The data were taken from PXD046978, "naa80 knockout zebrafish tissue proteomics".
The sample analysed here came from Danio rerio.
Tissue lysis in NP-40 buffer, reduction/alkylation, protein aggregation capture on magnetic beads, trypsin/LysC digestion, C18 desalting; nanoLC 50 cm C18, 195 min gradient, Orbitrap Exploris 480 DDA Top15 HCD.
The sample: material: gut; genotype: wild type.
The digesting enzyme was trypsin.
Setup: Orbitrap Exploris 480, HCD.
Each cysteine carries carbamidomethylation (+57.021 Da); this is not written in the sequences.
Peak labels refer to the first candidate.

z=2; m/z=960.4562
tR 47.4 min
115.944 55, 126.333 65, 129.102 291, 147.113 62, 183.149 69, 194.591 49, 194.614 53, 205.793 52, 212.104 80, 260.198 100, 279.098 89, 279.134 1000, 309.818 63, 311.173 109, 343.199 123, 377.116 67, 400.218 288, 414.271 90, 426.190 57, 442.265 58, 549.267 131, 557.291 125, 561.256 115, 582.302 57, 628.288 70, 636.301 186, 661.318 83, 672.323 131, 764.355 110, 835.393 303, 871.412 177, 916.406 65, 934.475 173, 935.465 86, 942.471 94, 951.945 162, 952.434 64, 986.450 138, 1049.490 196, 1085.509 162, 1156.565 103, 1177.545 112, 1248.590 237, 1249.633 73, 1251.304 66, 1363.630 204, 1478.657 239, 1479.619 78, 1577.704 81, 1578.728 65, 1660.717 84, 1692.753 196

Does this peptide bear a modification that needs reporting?
Modifications to report: none.

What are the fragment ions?
y1 (147.113) | y2 (260.198) | y4 (549.267) | y5 (636.301) | y6 (764.355) | y7 (835.393) | y8 (934.475) | y9 (1049.490) | y10 (1177.545) | y11 (1248.590) | y12 (1363.630) | y13 (1478.657) | y14 (1577.704) | y15 (1692.753) | b3 (343.199) | b4 (442.265) | b5 (557.291) | b6 (672.323) | b8 (871.412) | b9 (986.450) | b10 (1085.509) | b11 (1156.565) | b15 (1660.717) | y1-H2O (129.102) | a4 (414.271) | parent-NH3^2+ (951.945)

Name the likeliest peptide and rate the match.
KVDVDDAQDVAQSCEIK (99%)

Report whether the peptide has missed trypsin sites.
The chain stayed uncut after K1, which makes 1.

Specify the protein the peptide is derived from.
Thioredoxin (txna, Q7ZUI4), residues 58 to 74.

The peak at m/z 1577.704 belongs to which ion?
The ion y14 accounts for m/z 1577.704: the last 14 residues (VDDAQDVAQSCEIK), charge 1+.